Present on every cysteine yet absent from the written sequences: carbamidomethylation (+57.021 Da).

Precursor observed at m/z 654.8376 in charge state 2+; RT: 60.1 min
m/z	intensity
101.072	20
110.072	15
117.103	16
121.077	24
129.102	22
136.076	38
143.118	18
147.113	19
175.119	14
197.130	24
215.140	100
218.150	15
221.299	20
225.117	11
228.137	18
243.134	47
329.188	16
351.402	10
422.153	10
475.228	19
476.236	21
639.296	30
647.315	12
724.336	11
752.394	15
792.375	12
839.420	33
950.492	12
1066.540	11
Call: EIVQSIYEEAK [very strong, 99%]
PTMs: none | Mass error: -0.2 ppm | Explained intensity: 61% | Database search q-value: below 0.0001 | Species: Streptococcus pneumoniae | Precursor neutral mass: 1307.661 Da | Residues whose order the peaks leave open: E1-I2, V3-Q4, S5-I6
Peak labels:
ion	m/z
a2	215.140
b2	243.134
imm(Y)	136.076
y7	839.420
y5	639.296
y1-H2O	129.102
y4	476.236
imm(Q)	101.072
y1	147.113
y8-H2O^2	475.228
y2	218.150
y9	1066.540
internal YEE	422.153

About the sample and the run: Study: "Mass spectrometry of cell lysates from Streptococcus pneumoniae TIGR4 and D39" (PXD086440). Organisms in this study: Streptococcus pneumoniae TIGR4 and Streptococcus pneumoniae D39. Filtered lysates separated on Superdex 75 SEC; fractions 4-5 concentrated (10 kDa cutoff), run on 12% SDS-PAGE, Coomassie-stained bands excised and trypsin-digested; LC-MS/MS on Q Exactive HF. Cleaved with trypsin. Measurements were performed with Q Exactive HF as the instrument.